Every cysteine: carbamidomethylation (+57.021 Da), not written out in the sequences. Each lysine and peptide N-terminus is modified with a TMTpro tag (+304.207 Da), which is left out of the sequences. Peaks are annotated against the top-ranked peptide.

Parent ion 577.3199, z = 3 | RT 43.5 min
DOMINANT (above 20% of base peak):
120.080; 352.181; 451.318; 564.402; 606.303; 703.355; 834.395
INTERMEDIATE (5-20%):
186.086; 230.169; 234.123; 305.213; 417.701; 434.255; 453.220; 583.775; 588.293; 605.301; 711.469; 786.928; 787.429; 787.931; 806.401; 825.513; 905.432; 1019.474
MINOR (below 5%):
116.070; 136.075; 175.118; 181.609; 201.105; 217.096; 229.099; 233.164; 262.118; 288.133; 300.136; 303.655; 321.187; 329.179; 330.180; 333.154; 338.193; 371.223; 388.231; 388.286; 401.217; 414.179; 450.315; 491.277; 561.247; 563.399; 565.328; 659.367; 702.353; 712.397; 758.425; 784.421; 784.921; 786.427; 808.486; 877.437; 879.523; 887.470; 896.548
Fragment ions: 451.318 is y1; 564.402 is y2; 711.469 is y3; 825.513 is y4; 896.548 is y5; 434.255 is b1; 491.277 is b2; 606.303 is b3; 703.355 is b4; 834.395 is b5; 905.432 is b6; 1019.474 is b7; 808.486 is y4-NH3; 879.523 is y5-NH3; 588.293 is b3-H2O; 806.401 is a5; 877.437 is a6; 186.086 is internal AN; 201.105 is internal PM-CO; 229.099 is internal PM; 234.123 is internal NF-CO; 262.118 is internal NF; 300.136 is internal PMA; 333.154 is internal ANF; 414.179 is internal PMAN; 561.247 is internal PMANF; 120.080 is immonium F; 305.213 is whole tag
Candidates:
* EGDPMANFIK (99%)
Elemental formula: C65[13C]14H126N14[15N]4O22S
Precursor mass error: +0.7 ppm
Share of listed intensity explained: 72%
Cleavages seen: 9 of 9
Observed mass: 1728.938 Da
Residues whose order the peaks leave open: none

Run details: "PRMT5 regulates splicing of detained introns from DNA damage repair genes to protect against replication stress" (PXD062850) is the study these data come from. Origin (species): Homo sapiens. The sample: material: Merkel cell carcinoma cells. Protease: trypsin. Acquired on Orbitrap Eclipse with HCD.